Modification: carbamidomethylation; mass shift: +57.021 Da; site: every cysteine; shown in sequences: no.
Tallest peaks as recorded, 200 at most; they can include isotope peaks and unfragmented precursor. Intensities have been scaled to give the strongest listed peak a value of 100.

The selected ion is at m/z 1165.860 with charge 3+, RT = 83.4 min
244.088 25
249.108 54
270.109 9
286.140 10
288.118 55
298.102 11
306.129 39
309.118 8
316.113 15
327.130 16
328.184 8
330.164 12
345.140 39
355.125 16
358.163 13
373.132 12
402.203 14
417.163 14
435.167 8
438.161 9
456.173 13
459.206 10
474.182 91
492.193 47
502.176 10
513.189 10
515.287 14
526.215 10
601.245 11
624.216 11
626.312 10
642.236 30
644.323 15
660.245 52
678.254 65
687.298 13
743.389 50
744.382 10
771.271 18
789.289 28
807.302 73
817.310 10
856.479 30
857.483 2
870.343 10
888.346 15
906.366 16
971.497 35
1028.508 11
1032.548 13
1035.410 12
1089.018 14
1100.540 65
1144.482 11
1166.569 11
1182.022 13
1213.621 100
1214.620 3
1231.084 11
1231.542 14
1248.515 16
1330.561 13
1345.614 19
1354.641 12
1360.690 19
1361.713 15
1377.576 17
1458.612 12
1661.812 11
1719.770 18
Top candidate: GKSELEVLDEIFGQDKEEEGEVEVEGEGEGTE (prob. 0.99)
Monoisotopic mass: 3494.5584 Da; Explained intensity: 71%; Bond coverage: 18 of 31; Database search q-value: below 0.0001; Protein: 3'-5' exonuclease domain-containing protein (SMACR_02615, A0A8S9A3N0); Taxon: Sordaria macrospora
Peaks accounted for:
- y2, 249.11
- y3, 306.13
- y4, 435.17
- y5, 492.19
- y7, 678.25
- y8, 807.30
- y9, 906.37
- y10, 1035.41
- y31^2, 1719.77
- b4, 402.20
- b5, 515.29
- b6, 644.32
- b7, 743.39
- b8, 856.48
- b9, 971.50
- b10, 1100.54
- b11, 1213.62
- b12, 1360.69
- b22^2, 1231.08
- y3-H2O, 288.12
- y4-H2O, 417.16
- y5-H2O, 474.18
- y7-H2O, 660.25
- y8-H2O, 789.29
- y9-H2O, 888.35
- b6-H2O, 626.31
- internal GEV, 286.14
- internal EEG-H2O, 298.10
- internal EEG, 316.11
- internal VLD, 328.18
- internal SEL, 330.16
- internal GEGT, 345.14
- internal LDE, 358.16
- internal EGEG, 373.13
- internal SELE, 459.21
- b8 M+1, 857.48
- b11 M+1, 1214.62

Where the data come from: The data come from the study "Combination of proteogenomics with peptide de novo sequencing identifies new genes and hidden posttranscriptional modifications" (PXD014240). The sample derives from Sordaria macrospora. Recorded for this sample: strain: R19027 (wild type); genotype: wild type; genome: PRJNA391581; material: mycelium; time: 7 days; medium: BMM liquid medium; method: trypsin digestion, pH 8. Protease used: trypsin.